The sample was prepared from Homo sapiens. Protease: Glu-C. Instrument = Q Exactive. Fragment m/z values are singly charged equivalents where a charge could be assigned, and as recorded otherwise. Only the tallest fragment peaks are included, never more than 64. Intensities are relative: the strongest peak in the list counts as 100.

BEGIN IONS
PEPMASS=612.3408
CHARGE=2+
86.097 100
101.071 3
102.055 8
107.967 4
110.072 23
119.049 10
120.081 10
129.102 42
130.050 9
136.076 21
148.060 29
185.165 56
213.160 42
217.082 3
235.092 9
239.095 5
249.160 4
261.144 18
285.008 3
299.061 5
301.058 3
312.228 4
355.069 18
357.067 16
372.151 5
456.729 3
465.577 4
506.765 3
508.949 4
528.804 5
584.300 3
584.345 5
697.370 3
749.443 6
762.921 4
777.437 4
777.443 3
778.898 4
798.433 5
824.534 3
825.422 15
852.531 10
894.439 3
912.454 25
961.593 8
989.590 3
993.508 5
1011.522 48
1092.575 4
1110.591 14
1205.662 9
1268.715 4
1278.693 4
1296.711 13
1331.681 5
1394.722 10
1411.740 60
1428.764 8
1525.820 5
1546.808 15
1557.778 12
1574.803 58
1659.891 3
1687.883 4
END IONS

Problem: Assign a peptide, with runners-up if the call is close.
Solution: IVVSPRSLHSE
Confidence in the match: 0.99
Also possible: none

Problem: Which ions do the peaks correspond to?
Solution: 148.060 [y1], 235.092 [y2], 372.151 [y3], 825.422 [y7], 912.454 [y8], 456.729 [y8^2+], 1011.522 [y9], 1110.591 [y10], 213.160 [b2], 312.228 [b3], 852.531 [b8], 989.590 [b9], 130.050 [y1-H2O], 217.082 [y2-H2O], 894.439 [y8-H2O], 993.508 [y9-H2O], 1092.575 [y10-H2O], 185.165 [a2], 824.534 [a8], 961.593 [a9], 86.097 [imm. L/I], 102.055 [imm. E], 110.072 [imm. H]

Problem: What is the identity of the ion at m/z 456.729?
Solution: At m/z 456.729 the ion is y8^2+, which denotes the last 8 residues (SPRSLHSE), charge 2+.

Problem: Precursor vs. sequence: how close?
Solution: We calculate m/z 612.3408, so the error is +0.1 ppm.